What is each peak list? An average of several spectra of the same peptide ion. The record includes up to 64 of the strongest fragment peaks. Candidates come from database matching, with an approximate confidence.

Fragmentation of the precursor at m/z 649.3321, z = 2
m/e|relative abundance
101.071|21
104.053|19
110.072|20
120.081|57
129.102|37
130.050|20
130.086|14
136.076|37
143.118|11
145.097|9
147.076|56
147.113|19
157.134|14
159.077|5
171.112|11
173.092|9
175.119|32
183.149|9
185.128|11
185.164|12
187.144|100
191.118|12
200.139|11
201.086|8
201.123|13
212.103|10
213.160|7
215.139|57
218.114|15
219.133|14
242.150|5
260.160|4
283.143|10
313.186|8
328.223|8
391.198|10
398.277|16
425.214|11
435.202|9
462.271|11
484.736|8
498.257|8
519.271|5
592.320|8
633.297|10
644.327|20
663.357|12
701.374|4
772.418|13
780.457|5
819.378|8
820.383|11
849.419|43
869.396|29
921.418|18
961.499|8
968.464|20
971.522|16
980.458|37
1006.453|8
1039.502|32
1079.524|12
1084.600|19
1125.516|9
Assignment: ALHQAAAGEMVLS
Probability correct: 99%
Elemental formula: C55H92N16O18S; Calculated monoisotopic mass: 1296.6496 Da; Share of listed intensity explained: 21%; Cleavages seen: 6 of 12; Protein: Nitrate/nitrite response regulator protein NarL (narL, P0AF28); Position in protein: 119-131; Species: Escherichia coli
Fragment matches: 219.13 is y2+; 185.13 is b2+; 592.32 is b6+; 663.36 is b7+; 849.42 is b9+; 425.21 is b9++; 980.46 is b10+; 1079.52 is b11+; 201.12 is y2-H2O+; 157.13 is a2+; 101.07 is immonium Q; 104.05 is immonium M; 110.07 is immonium H

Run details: Sample organism: Escherichia coli. Precursor fragmentation: HCD.